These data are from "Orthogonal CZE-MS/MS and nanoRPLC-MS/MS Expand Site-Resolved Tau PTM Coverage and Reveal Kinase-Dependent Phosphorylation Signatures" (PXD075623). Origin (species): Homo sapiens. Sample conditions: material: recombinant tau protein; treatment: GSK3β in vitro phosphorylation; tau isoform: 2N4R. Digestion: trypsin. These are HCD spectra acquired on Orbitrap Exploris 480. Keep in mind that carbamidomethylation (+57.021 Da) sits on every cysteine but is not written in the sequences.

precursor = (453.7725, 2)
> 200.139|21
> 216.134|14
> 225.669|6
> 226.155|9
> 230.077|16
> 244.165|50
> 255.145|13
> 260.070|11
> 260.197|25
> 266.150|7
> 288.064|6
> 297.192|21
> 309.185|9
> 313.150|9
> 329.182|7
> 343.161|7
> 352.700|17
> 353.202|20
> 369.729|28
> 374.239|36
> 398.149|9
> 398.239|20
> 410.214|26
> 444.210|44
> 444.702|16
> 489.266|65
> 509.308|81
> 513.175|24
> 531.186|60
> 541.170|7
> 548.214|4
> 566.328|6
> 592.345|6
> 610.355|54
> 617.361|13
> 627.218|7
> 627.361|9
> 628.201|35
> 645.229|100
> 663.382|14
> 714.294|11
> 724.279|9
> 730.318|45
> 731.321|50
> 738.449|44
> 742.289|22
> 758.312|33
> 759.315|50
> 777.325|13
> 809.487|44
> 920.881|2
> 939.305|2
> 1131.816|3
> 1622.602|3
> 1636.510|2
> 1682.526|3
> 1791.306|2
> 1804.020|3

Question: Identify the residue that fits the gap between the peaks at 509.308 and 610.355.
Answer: The peaks are 101.047 apart, matching threonine (T) with residue mass 101.048.

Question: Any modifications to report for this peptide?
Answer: The answer is no.

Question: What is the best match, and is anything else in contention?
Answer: PAKTPPAPK, 0.99

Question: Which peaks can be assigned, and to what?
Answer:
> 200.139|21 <n/a>
> 216.134|14 <n/a>
> 225.669|6 <n/a>
> 226.155|9 <y2-H2O>
> 230.077|16 <n/a>
> 244.165|50 <y2>
> 255.145|13 <n/a>
> 260.070|11 <n/a>
> 260.197|25 <n/a>
> 266.150|7 <PPA internal>
> 288.064|6 <n/a>
> 297.192|21 <b3>
> 309.185|9 <n/a>
> 313.150|9 <n/a>
> 329.182|7 <n/a>
> 343.161|7 <n/a>
> 352.700|17 <n/a>
> 353.202|20 <n/a>
> 369.729|28 <y7++>
> 374.239|36 <n/a>
> 398.149|9 <n/a>
> 398.239|20 <b4>
> 410.214|26 <n/a>
> 444.210|44 <n/a>
> 444.702|16 <n/a>
> 489.266|65 <n/a>
> 509.308|81 <y5>
> 513.175|24 <n/a>
> 531.186|60 <n/a>
> 541.170|7 <n/a>
> 548.214|4 <n/a>
> 566.328|6 <n/a>
> 592.345|6 <b6>
> 610.355|54 <y6>
> 617.361|13 <n/a>
> 627.218|7 <n/a>
> 627.361|9 <n/a>
> 628.201|35 <n/a>
> 645.229|100 <n/a>
> 663.382|14 <b7>
> 714.294|11 <n/a>
> 724.279|9 <n/a>
> 730.318|45 <n/a>
> 731.321|50 <n/a>
> 738.449|44 <y7>
> 742.289|22 <n/a>
> 758.312|33 <n/a>
> 759.315|50 <n/a>
> 777.325|13 <n/a>
> 809.487|44 <y8>
> 920.881|2 <n/a>
> 939.305|2 <n/a>
> 1131.816|3 <n/a>
> 1622.602|3 <n/a>
> 1636.510|2 <n/a>
> 1682.526|3 <n/a>
> 1791.306|2 <n/a>
> 1804.020|3 <n/a>

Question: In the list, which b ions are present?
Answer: b3, b4, b6 and b7.

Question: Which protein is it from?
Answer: Microtubule-associated protein tau (MAPT, P10636), residues 489 to 497.

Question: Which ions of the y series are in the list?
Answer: y2, y5, y6, y7 and y8.